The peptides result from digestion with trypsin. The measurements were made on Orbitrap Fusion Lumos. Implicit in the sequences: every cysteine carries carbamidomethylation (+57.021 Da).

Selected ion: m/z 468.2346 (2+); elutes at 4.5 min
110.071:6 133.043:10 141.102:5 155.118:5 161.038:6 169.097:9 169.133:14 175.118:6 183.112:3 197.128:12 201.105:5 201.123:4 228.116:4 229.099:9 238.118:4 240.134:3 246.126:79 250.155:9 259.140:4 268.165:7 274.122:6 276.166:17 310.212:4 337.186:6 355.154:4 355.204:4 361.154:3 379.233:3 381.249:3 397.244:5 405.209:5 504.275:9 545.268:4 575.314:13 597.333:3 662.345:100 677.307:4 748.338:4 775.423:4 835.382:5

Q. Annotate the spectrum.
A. 175.118 is y1 +R | 276.166 is y2 +T | 405.209 is y3 +E | 504.275 is y4 +V | 575.314 is y5 +A | 662.345 is y6 +S | 775.423 is y7 +I | 274.122 is b2 +CI | 361.154 is b3 +S | 259.140 is y2-NH3 | 133.043 is a1 | 246.126 is a2 | 183.112 is internal-IS-H2O | 201.123 is internal-IS

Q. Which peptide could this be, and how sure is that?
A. CISAVETR
Assignment confidence: 0.99
Also possible: none in contention